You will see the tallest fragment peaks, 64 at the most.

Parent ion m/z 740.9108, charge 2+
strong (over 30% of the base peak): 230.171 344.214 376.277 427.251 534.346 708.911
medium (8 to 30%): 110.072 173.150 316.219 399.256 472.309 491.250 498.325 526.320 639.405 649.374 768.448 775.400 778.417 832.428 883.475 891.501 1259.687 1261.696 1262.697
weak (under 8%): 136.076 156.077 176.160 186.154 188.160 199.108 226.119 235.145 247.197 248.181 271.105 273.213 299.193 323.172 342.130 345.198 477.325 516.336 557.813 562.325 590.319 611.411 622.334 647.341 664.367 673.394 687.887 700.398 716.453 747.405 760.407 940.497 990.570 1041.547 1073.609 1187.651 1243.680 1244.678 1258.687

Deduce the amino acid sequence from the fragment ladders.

The precursor ion at m/z 740.9108 carries charge 2+, so its neutral mass is 1479.807 Da.

Take water plus a proton (19.018) as the start and read the y series from the C-terminus:
y1 376.277: +357.259 = K(+229.16)
y2 477.325: +101.048 = T
y3 534.346: +57.021 = G
y4 649.374: +115.028 = tentatively D
y5 778.417: +129.043 = tentatively E
y6 891.501: +113.084 = L/I
y7 990.570: +99.069 = V
Whole peptide (MH+) minus the last y ion: 490.24 = a gap that fits C(+57.02) + T, or M(+15.99) + N, after taking off the terminal +229.16 (order open)

b ladder (N-terminus first), start = proton (1.007):
b1 344.214: +343.207 = N with the terminal +229.16
b2 491.250: +147.036 = M(+15.99)
b3 590.319: +99.069 = V

Sequence with mass gaps: [TMT6plex]-NM[Oxidation]VL<129.043><115.028>GTK[TMT6plex]. Mass does not tell L from I, so L stands for either.

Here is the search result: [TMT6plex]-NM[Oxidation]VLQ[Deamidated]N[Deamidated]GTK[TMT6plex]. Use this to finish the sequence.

129.043 = Q[Deamidated] (calculated 129.043)
115.028 = N[Deamidated] (calculated 115.027)
Whole peptide: calculated 1479.801 Da, measured 1479.807.

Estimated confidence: confident
Marked peaks:
ion	m/z
whole tag	230.171
a1	316.219
b1	344.214
y1	376.277
b2-64	427.251
y2	477.325
b2	491.250
y3-18	516.336
b3-64	526.320
y3	534.346
a3	562.325
b3	590.319
b4-64	639.405
y4	649.374
parent-64^2	708.911
y5-18	760.407
b5-64	768.448
y5	778.417
b6-64	883.475
y6	891.501
b7-64	940.497
y7	990.570
b8-64	1041.547
y8-64	1073.609